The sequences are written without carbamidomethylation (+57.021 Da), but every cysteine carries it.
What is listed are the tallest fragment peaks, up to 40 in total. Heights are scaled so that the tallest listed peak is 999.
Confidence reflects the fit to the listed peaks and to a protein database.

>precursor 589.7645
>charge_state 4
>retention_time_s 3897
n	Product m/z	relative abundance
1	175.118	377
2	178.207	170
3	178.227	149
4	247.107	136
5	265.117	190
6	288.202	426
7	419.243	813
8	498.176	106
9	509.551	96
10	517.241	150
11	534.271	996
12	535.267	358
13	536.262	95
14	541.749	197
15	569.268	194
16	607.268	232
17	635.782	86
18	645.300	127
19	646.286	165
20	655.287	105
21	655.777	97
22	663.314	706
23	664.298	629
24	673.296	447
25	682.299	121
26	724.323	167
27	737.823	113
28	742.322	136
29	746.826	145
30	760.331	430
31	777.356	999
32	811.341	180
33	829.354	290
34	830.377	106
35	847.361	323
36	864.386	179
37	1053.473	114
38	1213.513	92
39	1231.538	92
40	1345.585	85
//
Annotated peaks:
175.118	y1+
288.202	y2+
419.243	y3+
534.271	y4+
663.314	y5+
777.356	y6+
864.386	y7+
664.298	b4+
1231.538	b9+
1345.585	b10+
673.296	b10++
746.826	b11++
847.361	b13++
645.300	y5-H2O+
760.331	y6-NH3+
517.241	b3-H2O+
646.286	b4-H2O+
541.749	b8-H2O++
607.268	b9-H2O++
737.823	b11-H2O++
265.117	a2+
498.176	internal-HDMN
Possible sequences:
* EYK[GG]EAIHDMNFSNEDMIR (99%)
Monoisotopic mass: 2355.0260 Da
Mass error: +1.2 ppm
Share of listed intensity explained: 75%
From protein: Transcription elongation factor A protein-like 4 (TCEAL4, Q96EI5)
Location: 140-157
Precursor neutral mass: 2355.029 Da

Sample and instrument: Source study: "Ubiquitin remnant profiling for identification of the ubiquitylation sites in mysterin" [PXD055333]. The sample comes from Homo sapiens. Digestion was done with trypsin. Measured on Orbitrap Fusion Lumos (HCD).